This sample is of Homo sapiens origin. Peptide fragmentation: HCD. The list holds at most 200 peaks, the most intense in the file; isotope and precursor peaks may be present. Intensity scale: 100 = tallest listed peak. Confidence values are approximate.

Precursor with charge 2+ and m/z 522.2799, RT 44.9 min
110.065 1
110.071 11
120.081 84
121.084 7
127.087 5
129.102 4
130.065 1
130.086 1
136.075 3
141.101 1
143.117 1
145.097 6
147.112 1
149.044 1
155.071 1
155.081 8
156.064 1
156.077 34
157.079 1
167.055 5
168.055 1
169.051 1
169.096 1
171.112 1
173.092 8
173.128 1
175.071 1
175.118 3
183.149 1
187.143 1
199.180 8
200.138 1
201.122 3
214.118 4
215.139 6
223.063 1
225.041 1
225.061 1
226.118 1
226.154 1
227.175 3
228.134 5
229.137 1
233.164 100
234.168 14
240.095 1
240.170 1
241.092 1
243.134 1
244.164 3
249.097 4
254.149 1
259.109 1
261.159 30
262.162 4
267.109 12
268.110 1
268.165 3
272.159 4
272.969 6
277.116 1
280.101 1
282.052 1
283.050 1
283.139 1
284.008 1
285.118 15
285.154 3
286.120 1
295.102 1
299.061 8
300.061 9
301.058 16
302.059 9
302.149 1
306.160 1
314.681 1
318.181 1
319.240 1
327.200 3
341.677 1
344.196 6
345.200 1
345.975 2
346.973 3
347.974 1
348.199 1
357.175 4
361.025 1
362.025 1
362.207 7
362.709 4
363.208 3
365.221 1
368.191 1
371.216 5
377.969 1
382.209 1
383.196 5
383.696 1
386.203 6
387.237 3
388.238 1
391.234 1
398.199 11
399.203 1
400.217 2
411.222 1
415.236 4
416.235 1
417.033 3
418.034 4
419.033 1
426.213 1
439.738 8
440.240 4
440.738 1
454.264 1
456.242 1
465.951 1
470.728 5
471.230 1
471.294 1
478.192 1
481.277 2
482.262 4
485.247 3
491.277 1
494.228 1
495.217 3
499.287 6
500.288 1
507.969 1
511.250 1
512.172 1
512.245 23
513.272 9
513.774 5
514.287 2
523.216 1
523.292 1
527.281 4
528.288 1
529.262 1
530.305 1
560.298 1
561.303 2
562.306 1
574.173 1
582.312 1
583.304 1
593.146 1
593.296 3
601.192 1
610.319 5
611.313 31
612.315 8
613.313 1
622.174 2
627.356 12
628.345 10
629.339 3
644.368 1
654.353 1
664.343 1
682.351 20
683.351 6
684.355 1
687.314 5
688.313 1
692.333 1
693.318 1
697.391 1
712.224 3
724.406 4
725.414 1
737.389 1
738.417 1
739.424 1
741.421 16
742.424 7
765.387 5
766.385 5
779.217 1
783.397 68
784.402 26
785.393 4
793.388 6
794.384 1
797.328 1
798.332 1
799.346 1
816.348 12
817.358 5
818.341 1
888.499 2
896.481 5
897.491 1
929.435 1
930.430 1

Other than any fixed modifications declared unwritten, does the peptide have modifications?
Nope.

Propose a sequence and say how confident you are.
FLTAVNLEH (prob. 0.99)

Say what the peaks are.
immonium H: 110.071
immonium F: 120.081
immonium F+i: 121.084
internal AV-CO: 143.117
internal TA-CO: 145.097
internal TA-H2O: 155.081
y1: 156.077
y1+i: 157.079
internal AV: 171.112
internal TA: 173.092
internal LT-CO: 187.143
internal NL-CO: 200.138
internal VN: 214.118
internal LT: 215.139
internal NL: 228.134
internal NL+i: 229.137
a2: 233.164
a2+i: 234.168
internal LE: 243.134
internal TAV-H2O: 254.149
b2: 261.159
b2+i: 262.162
y2-H2O: 267.109
y2-H2O+i: 268.110
internal TAV: 272.159
y2: 285.118
internal AVN: 285.154
y2+i: 286.120
y5^2: 306.160
internal VNL: 327.200
y6^2: 341.677
b3-H2O: 344.196
b3-H2O+i: 345.200
internal NLE: 357.175
b3: 362.207
b3+i: 363.208
y7-H2O^2: 383.196
y7-H2O^2+i: 383.696
internal TAVN: 386.203
y3: 398.199
y3+i: 399.203
b4-H2O: 415.236
y8-H2O^2: 439.738
y8-H2O^2+i: 440.240
y8-H2O^2+2i: 440.738
internal VNLE: 456.242
y4-NH3: 495.217
y4: 512.245
parent-H2O^2: 513.272
parent-H2O^2+i: 513.774
y5: 611.313
y5+i: 612.315
y5+2i: 613.313
b6-H2O: 628.345
y6-H2O: 664.343
y6: 682.351
y6+i: 683.351
y6+2i: 684.355
b7-H2O: 741.421
b7-H2O+i: 742.424
y7-H2O: 765.387
y7-H2O+i: 766.385
y7: 783.397
y7+i: 784.402
y8: 896.481
y8+i: 897.491

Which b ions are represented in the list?
b2 and b3.

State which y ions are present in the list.
y1, y2, y3, y4, y5, y6, y7 and y8.